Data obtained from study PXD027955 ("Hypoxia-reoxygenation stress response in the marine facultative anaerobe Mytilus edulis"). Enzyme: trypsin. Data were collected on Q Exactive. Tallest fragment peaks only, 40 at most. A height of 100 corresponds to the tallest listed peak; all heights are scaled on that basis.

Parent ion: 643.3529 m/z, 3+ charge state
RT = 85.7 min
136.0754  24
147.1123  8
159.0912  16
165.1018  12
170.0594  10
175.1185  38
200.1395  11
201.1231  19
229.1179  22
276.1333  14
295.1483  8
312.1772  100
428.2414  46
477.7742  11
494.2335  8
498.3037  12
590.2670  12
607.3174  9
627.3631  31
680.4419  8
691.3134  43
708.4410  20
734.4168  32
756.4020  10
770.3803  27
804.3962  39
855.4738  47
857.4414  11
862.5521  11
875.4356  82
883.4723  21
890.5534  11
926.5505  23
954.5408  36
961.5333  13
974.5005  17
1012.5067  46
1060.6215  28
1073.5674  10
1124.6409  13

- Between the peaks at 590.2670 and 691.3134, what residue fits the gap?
  The spacing of 101.0464 matches threonine (T), whose residue mass is 101.0477.

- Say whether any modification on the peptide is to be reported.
  Yes, as follows: oxidation on M7.

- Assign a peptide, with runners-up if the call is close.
  VEIRPIM[Oxidation]VVALTYDHR - 99%

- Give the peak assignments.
  136.08 is imm. Y | 175.12 is y1 | 201.12 is a2 | 229.12 is b2 | 295.15 is y2-NH3 | 312.18 is y2 | 428.24 is b7(2+) | 477.77 is b8(2+) | 498.30 is b4 | 590.27 is y4 | 680.44 is a6 | 691.31 is y5 | 708.44 is b6 | 804.40 is y6 | 855.47 is b7 | 875.44 is y7 | 926.55 is a8 | 954.54 is b8 | 974.50 is y8 | 1073.57 is y9 | 1124.64 is b10

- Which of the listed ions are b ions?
  b2, b4, b6, b7, b8 and b10.

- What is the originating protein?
  Dihydrolipoyllysine-residue succinyltransferase component of 2-oxoglutarate dehydrogenase complex, mitochondrial (MEDL_41700, A0A8S3TBG8), residues 425 to 440.

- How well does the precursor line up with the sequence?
  Since the calculated m/z is 643.3523, the error works out to +1.0 ppm.

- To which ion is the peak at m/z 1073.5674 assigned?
  m/z 1073.5674, ion y9, the last 9 residues (VVALTYDHR), charge 1+.